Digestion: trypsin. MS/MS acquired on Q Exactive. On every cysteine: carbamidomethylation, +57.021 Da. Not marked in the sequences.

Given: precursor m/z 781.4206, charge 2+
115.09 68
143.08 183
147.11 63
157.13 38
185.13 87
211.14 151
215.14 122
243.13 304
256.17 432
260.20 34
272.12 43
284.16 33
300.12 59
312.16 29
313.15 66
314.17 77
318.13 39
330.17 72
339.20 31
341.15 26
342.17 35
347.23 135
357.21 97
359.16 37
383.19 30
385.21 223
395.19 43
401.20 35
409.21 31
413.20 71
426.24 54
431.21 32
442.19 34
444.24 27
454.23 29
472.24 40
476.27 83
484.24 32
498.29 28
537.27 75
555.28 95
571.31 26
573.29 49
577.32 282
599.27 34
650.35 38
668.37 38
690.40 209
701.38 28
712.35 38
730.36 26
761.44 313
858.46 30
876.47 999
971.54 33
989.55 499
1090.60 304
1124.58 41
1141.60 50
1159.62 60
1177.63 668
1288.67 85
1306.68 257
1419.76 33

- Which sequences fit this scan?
  AALESTLN[Deamidated]AITESLK (99%)

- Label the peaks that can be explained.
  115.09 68 a2+
143.08 183 b2+
147.11 63 y1+
157.13 38 internal-AL-CO
185.13 87 internal-AL
211.14 151 ?
215.14 122 internal-TL
243.13 304 internal-LE
256.17 432 b3+
260.20 34 y2+
272.12 43 ?
284.16 33 ?
300.12 59 internal-EST-H2O
312.16 29 internal-LES-H2O
313.15 66 ?
314.17 77 internal-ALE
318.13 39 internal-EST
330.17 72 internal-LES
339.20 31 ?
341.15 26 ?
342.17 35 ?
347.23 135 y3+
357.21 97 a4+
359.16 37 ?
383.19 30 ?
385.21 223 b4+
395.19 43 ?
401.20 35 internal-ALES
409.21 31 ?
413.20 71 ?
426.24 54 ?
431.21 32 internal-LEST
442.19 34 ?
444.24 27 a5+
454.23 29 b5-H2O+
472.24 40 b5+
476.27 83 y4+
484.24 32 ?
498.29 28 ?
537.27 75 ?
555.28 95 b6-H2O+
571.31 26 ?
573.29 49 b6+
577.32 282 y5+
599.27 34 ?
650.35 38 ?
668.37 38 b7-H2O+
690.40 209 y6+
701.38 28 y13-H2O++
712.35 38 ?
730.36 26 ?
761.44 313 y7+
858.46 30 y8-H2O+
876.47 999 y8+
971.54 33 y9-H2O+
989.55 499 y9+
1090.60 304 y10+
1124.58 41 ?
1141.60 50 ?
1159.62 60 y11-H2O+
1177.63 668 y11+
1288.67 85 y12-H2O+
1306.68 257 y12+
1419.76 33 y13+

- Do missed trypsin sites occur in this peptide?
  None present.

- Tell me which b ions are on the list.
  b2, b3, b4, b5 and b6.

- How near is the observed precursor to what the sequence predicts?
  The calculated value is m/z 781.4196, and the resulting error is +1.3 ppm.

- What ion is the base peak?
  Ion: y8+. m/z: 876.47. Corresponds to the last 8 residues (NAITESLK), charge 1+.